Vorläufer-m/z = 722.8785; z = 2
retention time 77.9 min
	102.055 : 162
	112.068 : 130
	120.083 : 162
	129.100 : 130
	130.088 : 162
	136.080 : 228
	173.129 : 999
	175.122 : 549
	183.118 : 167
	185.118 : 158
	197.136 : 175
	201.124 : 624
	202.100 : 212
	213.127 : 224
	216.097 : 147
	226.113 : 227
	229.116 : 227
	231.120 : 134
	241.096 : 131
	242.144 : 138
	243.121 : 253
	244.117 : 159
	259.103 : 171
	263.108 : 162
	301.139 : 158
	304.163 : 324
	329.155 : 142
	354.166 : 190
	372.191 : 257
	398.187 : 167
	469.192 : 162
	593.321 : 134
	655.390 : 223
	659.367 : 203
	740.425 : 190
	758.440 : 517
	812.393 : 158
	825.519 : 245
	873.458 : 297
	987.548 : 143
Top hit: SIEELDVLLEER
P(correct): 0.99
Formula: C62H105N15O24 | Monoisotopic mass: 1443.7457 Da | Error: -2.2 ppm | Intensity explained: 41% | Backbone bonds with an ion: 6 of 11 | Taxon: Corynebacterium glutamicum | Neutral mass: 1443.742 Da
Peak labels: [(102.055, "Imm-E"), (173.129, "a2"), (175.122, "y1"), (201.124, "b2"), (304.163, "y2"), (659.367, "y5"), (740.425, "y6-H2O"), (758.440, "y6"), (873.458, "y7")]

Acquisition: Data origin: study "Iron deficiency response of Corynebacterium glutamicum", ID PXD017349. Biological source: Corynebacterium glutamicum ATCC 13032. Protein digestion was performed with trypsin. MS used: TripleTOF 6600.